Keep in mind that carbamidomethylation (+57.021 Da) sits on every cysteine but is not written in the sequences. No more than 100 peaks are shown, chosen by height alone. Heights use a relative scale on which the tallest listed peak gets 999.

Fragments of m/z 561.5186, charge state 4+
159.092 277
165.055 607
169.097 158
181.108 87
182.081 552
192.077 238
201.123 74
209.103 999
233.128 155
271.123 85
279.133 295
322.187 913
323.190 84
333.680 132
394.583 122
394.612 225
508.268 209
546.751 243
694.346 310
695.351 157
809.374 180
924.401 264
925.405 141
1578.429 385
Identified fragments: imm. W at 159.092, int. PA at 169.097, a2 at 181.108, y1 at 182.081, b2 at 209.103, b3 at 322.187, b3 isotope at 323.190, b4 at 508.268, b5 at 694.346, b5 isotope at 695.351, b12^2 at 809.374
Proposed peptide: AHLWWPYLM[+15.9949]HEHPAYLY
Posterior probability: 90%
Modified residues: oxidation on M9
Theoretical neutral mass: 2242.0459 Da
Precursor error: -0.2 ppm
Share of listed intensity explained: 57%
Cleavages seen: 6 of 16
Order not shown by the fragments: A1-H2, P6-H12, P13-L16

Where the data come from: Organism: Rattus norvegicus. The sample: method: nanoLC-MS/MS, data-dependent acquisition, label-free. Proteins were subjected to digestion with trypsin.